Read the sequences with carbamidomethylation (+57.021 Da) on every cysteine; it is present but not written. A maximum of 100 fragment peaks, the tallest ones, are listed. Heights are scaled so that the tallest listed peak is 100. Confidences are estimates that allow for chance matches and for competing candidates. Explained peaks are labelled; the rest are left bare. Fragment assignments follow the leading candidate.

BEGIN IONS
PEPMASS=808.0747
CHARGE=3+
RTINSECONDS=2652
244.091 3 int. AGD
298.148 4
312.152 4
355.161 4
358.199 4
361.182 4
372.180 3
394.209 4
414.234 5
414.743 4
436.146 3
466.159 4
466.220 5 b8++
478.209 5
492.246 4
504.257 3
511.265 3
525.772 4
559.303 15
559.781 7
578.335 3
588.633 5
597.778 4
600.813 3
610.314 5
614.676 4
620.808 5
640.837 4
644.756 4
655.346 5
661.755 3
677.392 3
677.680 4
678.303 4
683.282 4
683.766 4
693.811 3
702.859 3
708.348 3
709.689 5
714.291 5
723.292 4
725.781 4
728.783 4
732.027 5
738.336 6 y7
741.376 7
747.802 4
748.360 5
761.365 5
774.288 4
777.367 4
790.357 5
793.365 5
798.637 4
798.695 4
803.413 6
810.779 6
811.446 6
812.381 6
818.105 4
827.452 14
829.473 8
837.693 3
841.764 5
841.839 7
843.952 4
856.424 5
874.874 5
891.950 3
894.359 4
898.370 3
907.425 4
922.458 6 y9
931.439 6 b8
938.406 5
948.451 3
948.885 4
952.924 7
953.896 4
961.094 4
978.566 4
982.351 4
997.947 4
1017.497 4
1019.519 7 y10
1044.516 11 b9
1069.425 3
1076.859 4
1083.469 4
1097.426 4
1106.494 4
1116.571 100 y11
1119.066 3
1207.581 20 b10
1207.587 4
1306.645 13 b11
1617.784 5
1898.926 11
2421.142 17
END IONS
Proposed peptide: MKAGDEWILYVPPALGYGAQDK, probability 90%
Modified residues: none
Monoisotopic mass: 2421.2039 Da
Mass error: -0.7 ppm
Matched intensity: 29%
Backbone bonds with an ion: 7 of 21
Source protein: Peptidyl-prolyl cis-trans isomerase (CCNA_03751, A0A0H3CFU0)
Taxon: Caulobacter vibrioides
Observed mass: 2421.202 Da
Order not shown by the fragments: M1-I8, A14-L15, G16-K22

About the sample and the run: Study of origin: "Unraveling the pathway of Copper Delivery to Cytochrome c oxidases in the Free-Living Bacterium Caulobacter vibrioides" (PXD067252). Sample organism: Caulobacter vibrioides NA1000. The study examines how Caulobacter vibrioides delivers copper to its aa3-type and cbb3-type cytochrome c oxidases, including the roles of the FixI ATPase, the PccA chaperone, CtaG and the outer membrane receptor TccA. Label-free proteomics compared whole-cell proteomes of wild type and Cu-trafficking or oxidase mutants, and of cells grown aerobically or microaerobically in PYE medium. Conditions of this sample: strain: NA1000; material: whole cells. Enzyme: trypsin. The experiment used timsTOF Pro as its mass spectrometer.